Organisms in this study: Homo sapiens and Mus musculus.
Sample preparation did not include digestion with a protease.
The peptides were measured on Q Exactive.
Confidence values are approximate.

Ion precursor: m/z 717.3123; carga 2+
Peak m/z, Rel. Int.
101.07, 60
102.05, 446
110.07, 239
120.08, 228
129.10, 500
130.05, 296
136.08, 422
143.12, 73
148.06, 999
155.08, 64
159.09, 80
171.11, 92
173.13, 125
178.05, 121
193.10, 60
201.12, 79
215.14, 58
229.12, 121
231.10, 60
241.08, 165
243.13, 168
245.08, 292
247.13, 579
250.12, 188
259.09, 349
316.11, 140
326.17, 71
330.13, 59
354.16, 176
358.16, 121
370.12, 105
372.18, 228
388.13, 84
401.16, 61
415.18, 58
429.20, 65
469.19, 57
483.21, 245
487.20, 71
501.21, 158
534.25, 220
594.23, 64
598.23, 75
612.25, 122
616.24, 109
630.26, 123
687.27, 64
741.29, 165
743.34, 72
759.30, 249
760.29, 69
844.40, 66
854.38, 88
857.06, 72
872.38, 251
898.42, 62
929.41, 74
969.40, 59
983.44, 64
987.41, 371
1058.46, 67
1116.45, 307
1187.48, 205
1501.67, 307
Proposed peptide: EELEEELDEAVE
Match confidence: 99%
Modified residues: none
Formula: C59H92N12O29
Share of listed intensity explained: 65%
Bonds covered: 10 of 11
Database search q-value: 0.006
Protein match: Neuroendocrine convertase 2 (PCSK2, P16519)
Residues: 617-628
Protein's organism: Homo sapiens
Peaks accounted for:
102.05,a1
130.05,y1-H2O
143.12,int AV-CO
148.06,y1
171.11,int AV
215.14,int EL-CO
229.12,y2-H2O
231.10,a2
241.08,b2-H2O
243.13,int EL
245.08,int DE
247.13,y2
259.09,b2
316.11,int DEA
354.16,b3-H2O
358.16,int ELD
370.12,int EEE-H2O
372.18,b3
388.13,int EEE
415.18,int DEAV
429.20,y4-H2O
483.21,b4-H2O
487.20,int EELD
501.21,b4
612.25,b5-H2O
630.26,b5
741.29,b6-H2O
759.30,b6
854.38,b7-H2O
872.38,b7
969.40,b8-H2O
987.41,b8
1116.45,b9
1187.48,b10